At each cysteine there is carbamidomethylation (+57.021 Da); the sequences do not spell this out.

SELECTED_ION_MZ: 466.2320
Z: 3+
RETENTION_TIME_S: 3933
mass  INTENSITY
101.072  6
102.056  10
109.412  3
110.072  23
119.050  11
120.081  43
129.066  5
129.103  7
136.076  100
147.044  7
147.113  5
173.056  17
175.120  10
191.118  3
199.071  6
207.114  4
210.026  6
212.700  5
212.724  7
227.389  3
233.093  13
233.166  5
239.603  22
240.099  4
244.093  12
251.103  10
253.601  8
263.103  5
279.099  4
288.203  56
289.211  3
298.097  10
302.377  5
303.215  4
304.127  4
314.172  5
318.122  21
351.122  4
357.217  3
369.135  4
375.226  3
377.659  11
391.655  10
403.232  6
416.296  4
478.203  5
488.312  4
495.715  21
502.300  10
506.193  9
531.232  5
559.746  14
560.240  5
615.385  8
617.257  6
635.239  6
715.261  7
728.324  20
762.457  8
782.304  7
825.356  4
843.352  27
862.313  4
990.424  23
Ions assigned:
- y1 +R, 175.12
- y2 +L, 288.20
- y3 +D, 403.23
- y4 +V, 502.30
- y5 +I, 615.39
- y6 +F, 762.46
- b2 +HC, 298.10
- b3 +A, 369.14
- b4 +H, 506.19
- b4++, 253.60
- b5 +E, 635.24
- b5++, 318.12
- b6 +F, 782.30
- b6++, 391.66
- b3-H2O, 351.12
- a4, 478.20
- imm. E, 102.06
- imm. H, 110.07
- imm. F, 120.08
Suggested sequence: HCAHEFIVDLR
Match confidence: 99%
Formula: C61H93N19O17S | Theoretical neutral mass: 1395.6718 Da | Error: +1.7 ppm | Matched intensity: 36% | Cleavages seen: 9 of 10 | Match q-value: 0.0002 | Organism: Saccharomyces cerevisiae | Measured neutral mass: 1395.674 Da | Order not shown by the fragments: H1-C2

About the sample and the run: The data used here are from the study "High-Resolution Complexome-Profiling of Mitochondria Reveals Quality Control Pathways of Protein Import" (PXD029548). Sample source (organism): Saccharomyces cerevisiae. Sample details: material: isolated mitochondria; extract: digitonin-solubilised protein complexes, blue native gel slice; fraction: gel slice 113. enzyme=trypsin. Acquisition instrument: Orbitrap Exploris 480.